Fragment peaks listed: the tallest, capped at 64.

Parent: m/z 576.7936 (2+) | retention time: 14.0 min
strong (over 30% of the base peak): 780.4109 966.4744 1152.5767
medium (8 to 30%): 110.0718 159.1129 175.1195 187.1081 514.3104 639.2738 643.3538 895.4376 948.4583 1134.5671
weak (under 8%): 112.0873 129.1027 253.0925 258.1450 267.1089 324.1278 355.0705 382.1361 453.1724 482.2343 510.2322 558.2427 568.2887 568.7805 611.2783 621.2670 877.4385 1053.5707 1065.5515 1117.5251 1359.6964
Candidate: SVADHEPNKR 0.99
Chemical formula: C47H77N17O17 | Cleavages seen: 7 of 9 | Protein: Protein PRR14L (PRR14L, Q5THK1) | Neutral mass: 1151.573 Da
Interpreted peaks: Imm-H = 110.0718 | Imm-R-NH3 = 112.0873 | a(2) = 159.1129 | y(1) = 175.1195 | b(2) = 187.1081 | internal DH = 253.0925 | b(3) = 258.1450 | internal HE = 267.1089 | internal DHE = 382.1361 | internal ADHE = 453.1724 | a(5) = 482.2343 | b(5) = 510.2322 | y(4) = 514.3104 | a(6) = 611.2783 | b(6)-H2O = 621.2670 | b(6) = 639.2738 | y(5) = 643.3538 | y(6) = 780.4109 | y(7) = 895.4376 | y(8)-H2O = 948.4583 | y(8) = 966.4744 | y(9) = 1065.5515 | parent = 1152.5767

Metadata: The sample was sourced from Homo sapiens. Experimental condition: extract: MHC class I immunoprecipitated peptides. The peptides went into the measurement without being digested by a protease. Note that the instrument was orbitrap.